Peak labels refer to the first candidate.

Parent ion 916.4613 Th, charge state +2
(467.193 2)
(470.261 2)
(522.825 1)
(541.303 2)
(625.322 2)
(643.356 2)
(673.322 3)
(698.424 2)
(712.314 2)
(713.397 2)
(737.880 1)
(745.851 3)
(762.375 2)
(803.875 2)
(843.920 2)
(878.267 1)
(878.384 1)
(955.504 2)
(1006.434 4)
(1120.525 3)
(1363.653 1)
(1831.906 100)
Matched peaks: {"762.375": "y6+", "1006.434": "y8+ +ED", "745.851": "y13++", "470.261": "b4+", "541.303": "b5+ +A", "713.397": "b7+ +TA", "955.504": "b9+ +IE", "673.322": "y12-NH3++", "625.322": "b6-NH3+", "1831.906": "prec+"}
Peptide call: LIDQATAIEDDETRNK, 0.90
Modified residues: none
Calculated mass: 1830.8959 Da
Mass error: +6.6 ppm
Share of listed intensity explained: 85%
Bond coverage: 7 of 15
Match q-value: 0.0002
Order taken from the database: L1-D3, T6-A7, D11-K16

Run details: Species sampled: Flavobacterium johnsoniae. Conditions of this sample: medium: CYE medium. The proteins were cleaved with trypsin. The mass spectrometer was timsTOF Pro.